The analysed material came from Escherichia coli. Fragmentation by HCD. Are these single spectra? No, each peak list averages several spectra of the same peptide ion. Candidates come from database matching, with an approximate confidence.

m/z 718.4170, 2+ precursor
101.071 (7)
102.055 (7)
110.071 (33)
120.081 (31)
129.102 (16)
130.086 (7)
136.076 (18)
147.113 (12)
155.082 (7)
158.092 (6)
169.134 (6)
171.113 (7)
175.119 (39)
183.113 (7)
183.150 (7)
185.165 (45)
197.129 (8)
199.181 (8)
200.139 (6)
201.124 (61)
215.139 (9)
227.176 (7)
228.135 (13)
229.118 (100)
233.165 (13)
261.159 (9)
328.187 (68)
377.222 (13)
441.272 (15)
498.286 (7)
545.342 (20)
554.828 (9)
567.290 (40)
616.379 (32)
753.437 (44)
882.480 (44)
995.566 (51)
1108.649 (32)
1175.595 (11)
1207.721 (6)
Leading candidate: DLVILEHAGTVIR [very strong]
PTMs: none
Formula: C64H110N18O19
Intensity explained: 68%
Order not fixed by the main ion series: D1-L2, G9-I12
Assigned peaks: b2 229.118, b3 328.187, a2 201.124, y9 995.566, y7 753.437, y8 882.480, y1 175.119, imm H 110.071, y6 616.379, y10 1108.649, y5 545.342, b4 441.272, y7++ 377.222, y10++ 554.828, int IL-CO 199.181, y9++ 498.286, int IL 227.176, imm E 102.055, y11 1207.721, y1-NH3 158.092